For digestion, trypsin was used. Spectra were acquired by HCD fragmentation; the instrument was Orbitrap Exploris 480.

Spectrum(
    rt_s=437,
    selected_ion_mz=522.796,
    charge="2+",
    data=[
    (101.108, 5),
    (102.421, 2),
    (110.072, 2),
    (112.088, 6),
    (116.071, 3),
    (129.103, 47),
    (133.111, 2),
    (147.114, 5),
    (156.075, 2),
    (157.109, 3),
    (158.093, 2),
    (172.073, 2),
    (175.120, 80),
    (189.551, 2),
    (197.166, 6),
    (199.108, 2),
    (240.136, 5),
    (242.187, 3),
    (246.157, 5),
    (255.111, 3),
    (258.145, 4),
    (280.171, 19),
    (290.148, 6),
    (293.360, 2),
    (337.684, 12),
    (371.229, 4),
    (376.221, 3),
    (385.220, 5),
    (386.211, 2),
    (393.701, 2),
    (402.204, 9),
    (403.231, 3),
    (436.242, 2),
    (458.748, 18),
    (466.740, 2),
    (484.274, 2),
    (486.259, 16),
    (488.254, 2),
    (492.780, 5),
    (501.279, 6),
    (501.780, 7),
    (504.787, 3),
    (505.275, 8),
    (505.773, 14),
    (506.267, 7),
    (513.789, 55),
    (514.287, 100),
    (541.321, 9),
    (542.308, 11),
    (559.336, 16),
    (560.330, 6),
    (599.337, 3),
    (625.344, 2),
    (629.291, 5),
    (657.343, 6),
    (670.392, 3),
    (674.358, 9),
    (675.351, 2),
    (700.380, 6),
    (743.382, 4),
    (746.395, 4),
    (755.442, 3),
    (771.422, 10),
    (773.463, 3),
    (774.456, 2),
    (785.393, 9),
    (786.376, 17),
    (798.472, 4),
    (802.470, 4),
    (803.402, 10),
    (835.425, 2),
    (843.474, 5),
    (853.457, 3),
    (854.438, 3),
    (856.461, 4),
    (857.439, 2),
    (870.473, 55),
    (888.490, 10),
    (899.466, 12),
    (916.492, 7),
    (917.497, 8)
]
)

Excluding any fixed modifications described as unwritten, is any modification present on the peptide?
None to report.

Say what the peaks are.
175.120 is y1, 290.148 is y2, 559.336 is y4, 280.171 is y4++, 674.358 is y5, 337.684 is y5++, 803.402 is y6, 402.204 is y6++, 916.492 is y7, 458.748 is y7++, 242.187 is b2, 371.229 is b3, 486.259 is b4, 599.337 is b5, 755.442 is b6, 870.473 is b7, 157.109 is y1-H2O, 158.093 is y1-NH3, 541.321 is y4-H2O, 542.308 is y4-NH3, 657.343 is y5-NH3, 785.393 is y6-H2O, 786.376 is y6-NH3, 899.466 is y7-NH3, 853.457 is b7-NH3, 101.108 is a1, 513.789 is prec-H2O++, 514.287 is prec-NH3++, 385.220 is internal-DLR, 112.088 is immonium R-NH3

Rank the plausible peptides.
  KLEDLRDR [very high]

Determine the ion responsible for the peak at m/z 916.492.
m/z 916.492 is assigned as y7, that is, the last 7 residues (LEDLRDR), charge 1+.